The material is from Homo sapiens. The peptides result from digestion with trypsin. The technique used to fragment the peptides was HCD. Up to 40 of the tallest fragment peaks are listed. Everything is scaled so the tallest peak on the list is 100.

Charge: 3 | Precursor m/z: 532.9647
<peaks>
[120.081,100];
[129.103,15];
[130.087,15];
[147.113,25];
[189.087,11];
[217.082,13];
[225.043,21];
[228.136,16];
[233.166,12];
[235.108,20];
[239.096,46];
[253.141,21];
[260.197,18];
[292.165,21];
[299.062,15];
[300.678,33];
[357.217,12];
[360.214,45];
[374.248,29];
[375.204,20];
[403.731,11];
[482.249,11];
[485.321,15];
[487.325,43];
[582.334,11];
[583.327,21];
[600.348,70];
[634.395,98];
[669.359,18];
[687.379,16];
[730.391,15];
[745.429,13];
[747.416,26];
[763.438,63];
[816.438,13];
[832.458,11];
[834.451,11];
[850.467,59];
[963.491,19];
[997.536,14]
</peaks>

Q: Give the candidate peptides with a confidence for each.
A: KRTVDFSEFLNIK
Posterior probability: 0.99
Could also be: none in contention

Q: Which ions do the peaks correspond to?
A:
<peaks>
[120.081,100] imm F;
[129.103,15] y1-18;
[130.087,15] y1-17;
[147.113,25] y1;
[189.087,11] int(SE-28);
[217.082,13] int(SE);
[225.043,21] ?;
[228.136,16] int(LN);
[233.166,12] ?;
[235.108,20] int(FS);
[239.096,46] ?;
[253.141,21] ?;
[260.197,18] y2;
[292.165,21] b5-17^2;
[299.062,15] ?;
[300.678,33] b5^2;
[357.217,12] y3-17;
[360.214,45] ?;
[374.248,29] ?;
[375.204,20] int(FLN);
[403.731,11] ?;
[482.249,11] b8^2;
[485.321,15] b4;
[487.325,43] y4;
[582.334,11] b5-18;
[583.327,21] b5-17;
[600.348,70] b5;
[634.395,98] y5;
[669.359,18] ?;
[687.379,16] ?;
[730.391,15] b6-17;
[745.429,13] y6-18;
[747.416,26] b6;
[763.438,63] y6;
[816.438,13] b7-18;
[832.458,11] y7-18;
[834.451,11] b7;
[850.467,59] y7;
[963.491,19] b8;
[997.536,14] y8
</peaks>